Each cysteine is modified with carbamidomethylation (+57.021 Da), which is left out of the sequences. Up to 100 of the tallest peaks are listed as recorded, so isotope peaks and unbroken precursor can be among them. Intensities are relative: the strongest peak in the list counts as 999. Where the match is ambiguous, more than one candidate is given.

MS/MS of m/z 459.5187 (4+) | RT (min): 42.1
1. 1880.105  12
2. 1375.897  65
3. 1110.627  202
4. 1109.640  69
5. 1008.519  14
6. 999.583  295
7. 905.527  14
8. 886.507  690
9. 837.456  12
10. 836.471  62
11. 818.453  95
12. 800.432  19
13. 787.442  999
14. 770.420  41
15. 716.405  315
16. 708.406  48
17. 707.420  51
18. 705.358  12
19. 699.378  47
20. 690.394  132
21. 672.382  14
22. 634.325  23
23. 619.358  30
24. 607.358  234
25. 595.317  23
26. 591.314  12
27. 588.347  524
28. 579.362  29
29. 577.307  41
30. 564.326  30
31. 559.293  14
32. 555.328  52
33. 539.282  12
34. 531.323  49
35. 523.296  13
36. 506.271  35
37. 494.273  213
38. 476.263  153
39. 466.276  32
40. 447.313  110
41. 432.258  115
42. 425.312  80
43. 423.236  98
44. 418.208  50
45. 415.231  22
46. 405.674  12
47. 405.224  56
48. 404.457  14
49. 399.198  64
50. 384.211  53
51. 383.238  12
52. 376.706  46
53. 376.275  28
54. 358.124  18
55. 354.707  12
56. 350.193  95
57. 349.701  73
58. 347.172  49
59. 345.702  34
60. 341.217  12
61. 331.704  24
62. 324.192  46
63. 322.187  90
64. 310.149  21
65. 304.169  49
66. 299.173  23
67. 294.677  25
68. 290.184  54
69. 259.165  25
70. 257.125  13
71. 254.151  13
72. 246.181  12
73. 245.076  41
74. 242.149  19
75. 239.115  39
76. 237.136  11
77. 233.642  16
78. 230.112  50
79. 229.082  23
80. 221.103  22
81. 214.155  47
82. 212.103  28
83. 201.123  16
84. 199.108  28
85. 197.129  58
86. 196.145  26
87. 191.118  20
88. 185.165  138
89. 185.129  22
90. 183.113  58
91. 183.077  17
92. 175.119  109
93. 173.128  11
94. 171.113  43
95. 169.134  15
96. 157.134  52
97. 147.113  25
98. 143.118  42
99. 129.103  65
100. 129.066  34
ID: ALHTALTQIVAQGVKER
Estimated confidence: confident
Competing matches: none
Formula: C80H139N25O24
Calculated mass: 1834.0425 Da
Error: +1.7 ppm
Share of listed intensity explained: 75%
Bond coverage: 14 of 16
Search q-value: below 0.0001
Source protein: alanine--glyoxylate transaminase (SMACR_02504, A0A8S8ZFM6)
Location: 323-339
Taxon: Sordaria macrospora
Order not shown by the fragments: A1-L2, K15-E16
Explained peaks: internal-VA-CO at 143.118 | a2 at 157.134 | internal-VA at 171.113 | y1 at 175.119 | b2 at 185.129 | internal-TQ-H2O at 212.103 | internal-QI-CO at 214.155 | internal-HT-H2O at 221.103 | internal-TQ at 230.112 | internal-HT at 239.115 | internal-QI at 242.149 | internal-AQG at 257.125 | y5++ at 294.677 | internal-VAQ at 299.173 | internal-HTA at 310.149 | b3 at 322.187 | internal-QIV at 341.217 | b7-H2O++ at 345.702 | y6-H2O++ at 349.701 | y6-NH3++ at 350.193 | b7++ at 354.707 | b4-H2O at 405.224 | y3-NH3 at 415.231 | b4 at 423.236 | y3 at 432.258 | b9-H2O++ at 466.276 | b5-H2O at 476.263 | b5 at 494.273 | y4 at 531.323 | y10-H2O++ at 555.328 | y10++ at 564.326 | a6 at 579.362 | y5 at 588.347 | b6 at 607.358 | b7-H2O at 690.394 | y6-NH3 at 699.378 | b7 at 708.406 | y6 at 716.405 | y7-NH3 at 770.420 | y7 at 787.442 | b8-H2O at 818.453 | b8 at 836.471 | y8 at 886.507 | y9 at 999.583 | y10-H2O at 1109.640 | y10-NH3 at 1110.627

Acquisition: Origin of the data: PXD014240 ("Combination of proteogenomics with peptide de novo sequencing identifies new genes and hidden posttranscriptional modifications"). The origin of the sample is Sordaria macrospora. Conditions of this sample: strain: R19027 (wild type); genotype: wild type; genome: PRJNA391581; material: mycelium; time: 7 days; medium: BMM liquid medium; method: trypsin digestion, pH 8. Peptides were produced with trypsin as the protease.